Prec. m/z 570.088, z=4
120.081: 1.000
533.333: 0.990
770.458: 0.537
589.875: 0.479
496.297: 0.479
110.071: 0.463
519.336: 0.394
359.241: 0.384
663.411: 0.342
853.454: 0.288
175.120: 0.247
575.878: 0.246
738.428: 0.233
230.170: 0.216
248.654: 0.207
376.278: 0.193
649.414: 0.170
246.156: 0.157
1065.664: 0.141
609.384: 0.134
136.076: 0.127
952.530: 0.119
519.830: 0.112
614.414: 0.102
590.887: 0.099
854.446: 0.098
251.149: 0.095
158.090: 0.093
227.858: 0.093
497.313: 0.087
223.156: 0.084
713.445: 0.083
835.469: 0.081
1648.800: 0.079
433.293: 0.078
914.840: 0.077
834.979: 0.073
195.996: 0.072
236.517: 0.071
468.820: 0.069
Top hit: [TMT6plex]-LLRPAVGEIFVDELHLAR (very high, 99%)
Mods: a TMT 6/10/11-plex tag on the N-terminus
Molecular formula: C102[13C]4H174N27[15N]O27
Theoretical neutral mass: 2276.3208 Da
Backbone bonds with an ion: 11 of 17
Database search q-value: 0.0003
Species: Homo sapiens
Precursor neutral mass: 2276.323 Da
Order not shown by the fragments: L1-G7
Assignments: 175.12 (y1 +R), 246.16 (y2 +A), 359.24 (y3 +L), 496.30 (y4 +H), 248.65 (y4 2+), 609.38 (y5 +L), 738.43 (y6 +E), 853.45 (y7 +D), 952.53 (y8 +V), 468.82 (b7 2+), 1065.66 (b8 +E), 533.33 (b8 2+), 589.88 (b9 2+ +I), 663.41 (b10 2+ +F), 770.46 (b12 2+ +VD), 834.98 (b13 2+ +E), 158.09 (y1-NH3), 223.16 (int(LH-CO)), 251.15 (int(LH)), 110.07 (immonium H), 120.08 (immonium F), 230.17 (cleaved tag)

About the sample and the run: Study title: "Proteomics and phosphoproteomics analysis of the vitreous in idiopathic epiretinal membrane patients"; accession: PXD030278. Source species: Homo sapiens. The sample: material: vitreous humor. The protease used was trypsin. Fragmentation was carried out by HCD, with Orbitrap Exploris 480 as the instrument.